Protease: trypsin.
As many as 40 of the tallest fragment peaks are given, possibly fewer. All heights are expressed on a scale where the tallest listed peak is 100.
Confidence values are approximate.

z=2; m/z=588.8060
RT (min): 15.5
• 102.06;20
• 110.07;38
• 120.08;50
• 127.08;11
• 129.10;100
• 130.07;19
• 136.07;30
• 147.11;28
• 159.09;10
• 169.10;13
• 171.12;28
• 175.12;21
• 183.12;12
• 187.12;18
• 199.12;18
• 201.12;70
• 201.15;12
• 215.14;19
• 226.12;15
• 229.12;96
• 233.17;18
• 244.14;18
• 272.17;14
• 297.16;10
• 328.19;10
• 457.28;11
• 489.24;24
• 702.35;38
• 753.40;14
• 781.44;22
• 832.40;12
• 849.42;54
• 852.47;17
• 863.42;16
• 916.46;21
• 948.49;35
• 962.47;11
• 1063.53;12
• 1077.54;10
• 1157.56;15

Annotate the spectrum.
[(489.24, "y4"), (702.35, "y6 +NV"), (849.42, "y7 +F"), (948.49, "y8 +V"), (1077.54, "y9 +E"), (229.12, "b2 +VE"), (328.19, "b3 +V"), (916.46, "b8"), (832.40, "y7-NH3"), (201.12, "a2"), (102.06, "immonium E"), (120.08, "immonium F")]

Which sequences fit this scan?
VEVFNVNNNK 99%

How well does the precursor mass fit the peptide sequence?
Error +3.4 ppm vs. calculated m/z 588.8040.

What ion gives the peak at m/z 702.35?
The peak at m/z 702.35 comes from y6, that is, the last 6 residues (NVNNNK), charge 1+.

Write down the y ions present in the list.
y4, y6, y7, y8 and y9.